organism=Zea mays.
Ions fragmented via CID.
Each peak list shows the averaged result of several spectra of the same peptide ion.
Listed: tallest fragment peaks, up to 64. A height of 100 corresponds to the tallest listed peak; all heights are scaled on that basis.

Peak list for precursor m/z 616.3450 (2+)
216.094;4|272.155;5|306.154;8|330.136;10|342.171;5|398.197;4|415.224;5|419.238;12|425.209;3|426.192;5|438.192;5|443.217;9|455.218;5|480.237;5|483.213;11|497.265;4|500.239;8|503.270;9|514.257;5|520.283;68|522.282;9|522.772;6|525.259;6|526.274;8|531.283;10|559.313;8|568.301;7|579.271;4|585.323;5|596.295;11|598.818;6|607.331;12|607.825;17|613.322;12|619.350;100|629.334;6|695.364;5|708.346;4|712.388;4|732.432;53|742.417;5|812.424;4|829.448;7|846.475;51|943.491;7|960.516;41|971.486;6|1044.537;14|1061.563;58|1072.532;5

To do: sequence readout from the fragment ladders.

The precursor at m/z 616.3450 with charge 2+ has a neutral mass of 1230.675 Da.

y ladder, read from the C-terminal end, beginning with water plus a proton (19.018):
y2 306.154: +287.136 = tentatively M + R, or T + W, order unknown
y3 419.238: +113.084 = L/I
y4 520.283: +101.045 = T
y5 619.350: +99.067 = V
y6 732.432: +113.082 = L/I
y7 846.475: +114.043 = N
y8 960.516: +114.041 = N
y9 1061.563: +101.047 = T
From the last y ion to the intact peptide (MH+): 170.12 = tentatively A + V, or G + L/I, order unknown

b ladder from the N-terminus, baseline proton = 1.007:
b 272.155: +271.148 = tentatively D + R, order unknown
b 500.239: +228.084 = tentatively M + P, or N + N, order unknown
b 613.322: +113.083 = L/I
b 712.388: +99.066 = V

Together the steps give <gap 170.12>TNNLVTL<gap 287.136>, with each open stretch written as its mass. Mass does not tell L from I, so L stands for either.

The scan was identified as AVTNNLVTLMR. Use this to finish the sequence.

AV weighs 170.106, for the gap of 170.12.
MR weighs 287.142, for the gap of 287.136.
Total: 1230.675 Da calculated, 1230.675 Da from the precursor.

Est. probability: 99%
Matched peaks: y2 306.154 | y3 419.238 | y4 520.283 | y5 619.350 | y6 732.432 | y7 846.475 | y8 960.516 | y9 1061.563 | y9^2+ 531.283 | b3 272.155 | b5 500.239 | b6 613.322 | b7 712.388 | y7-NH3 829.448 | y7-NH3^2+ 415.224 | y8-NH3 943.491 | y9-NH3 1044.537 | y9-H2O^2+ 522.282 | y9-NH3^2+ 522.772 | b5-NH3 483.213 | b6-NH3 596.295 | b7-NH3 695.364 | a6 585.323 | precursor-H2O^2+ 607.331 | precursor-NH3^2+ 607.825 | TN internal 216.094 | TNN internal 330.136 | NNL internal 342.171 | TNNL internal 443.217